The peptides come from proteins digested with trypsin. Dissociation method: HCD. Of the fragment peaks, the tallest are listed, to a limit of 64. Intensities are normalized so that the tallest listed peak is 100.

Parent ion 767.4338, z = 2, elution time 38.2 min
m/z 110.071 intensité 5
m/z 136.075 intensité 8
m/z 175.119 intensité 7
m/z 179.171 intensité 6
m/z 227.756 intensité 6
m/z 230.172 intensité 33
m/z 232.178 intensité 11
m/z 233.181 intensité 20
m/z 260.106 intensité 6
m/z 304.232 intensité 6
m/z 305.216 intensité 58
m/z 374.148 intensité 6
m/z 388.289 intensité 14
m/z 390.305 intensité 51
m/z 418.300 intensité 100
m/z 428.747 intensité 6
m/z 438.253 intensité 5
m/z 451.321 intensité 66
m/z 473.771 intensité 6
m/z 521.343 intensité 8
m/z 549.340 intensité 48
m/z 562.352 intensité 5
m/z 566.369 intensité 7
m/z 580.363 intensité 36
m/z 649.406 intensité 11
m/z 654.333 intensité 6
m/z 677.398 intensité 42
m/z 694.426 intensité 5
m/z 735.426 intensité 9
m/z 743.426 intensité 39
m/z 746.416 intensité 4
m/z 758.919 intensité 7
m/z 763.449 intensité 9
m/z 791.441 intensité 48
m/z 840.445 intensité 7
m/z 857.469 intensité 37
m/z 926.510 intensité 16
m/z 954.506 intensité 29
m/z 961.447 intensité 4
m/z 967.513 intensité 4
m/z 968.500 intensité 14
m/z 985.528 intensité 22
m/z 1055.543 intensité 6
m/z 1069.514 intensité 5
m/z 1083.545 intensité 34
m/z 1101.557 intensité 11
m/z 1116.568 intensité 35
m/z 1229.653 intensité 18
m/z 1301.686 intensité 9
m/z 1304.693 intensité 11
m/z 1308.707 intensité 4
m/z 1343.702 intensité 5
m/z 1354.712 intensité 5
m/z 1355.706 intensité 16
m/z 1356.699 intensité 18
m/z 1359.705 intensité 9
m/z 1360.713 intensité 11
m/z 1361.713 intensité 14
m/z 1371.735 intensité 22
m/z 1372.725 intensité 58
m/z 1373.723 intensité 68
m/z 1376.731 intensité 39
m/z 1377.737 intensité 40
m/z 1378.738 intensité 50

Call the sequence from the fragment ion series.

Neutral precursor mass: 1532.853 Da, from m/z 767.4338 at charge 2+.

y series read C-terminus first; origin at water plus a proton (19.018):
y1 451.321: +432.303 = K(+304.21)
y2 580.363: +129.042 = E
y3 743.426: +163.063 = Y
y4 857.469: +114.043 = N
y5 985.528: +128.059 = Q
y6 1116.568: +131.040 = M
Gap between the last y ion and the whole peptide (MH+): 417.29 = L/I with the terminal +304.21

The b-ion series, read from the N-terminus, with a start of 1.007 (one proton):
b1 418.300: +417.293 = L/I with the terminal +304.21
b2 549.340: +131.040 = M
b3 677.398: +128.058 = Q
b4 791.441: +114.043 = N
b5 954.506: +163.065 = Y
b6 1083.545: +129.039 = E
The last b ion falls 432.30 short of MH+ minus water, which corresponds to K(+304.21)

Sequence matched: [+304.2071]-LMQNYEK[+304.2071] (theoretical mass 1532.852 Da). The masses do not tell L from I, so that choice is not read from the ladders.

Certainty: confident
Identified fragments:
b1: 418.300
y1: 451.321
whole tag: 305.216
a1: 390.305
b2: 549.340
b4: 791.441
b3: 677.398
y3: 743.426
y4: 857.469
y2: 580.363
y6: 1116.568
b6: 1083.545
b5: 954.506
y5: 985.528
a5: 926.510
y5-NH3: 968.500
a3: 649.406
a4: 763.449
a2: 521.343
immonium Y: 136.075
y4-NH3: 840.445
prec-NH3^2+: 758.919
int. MQ: 260.106
int. MQN: 374.148
y2-H2O: 562.352
y5-H2O: 967.513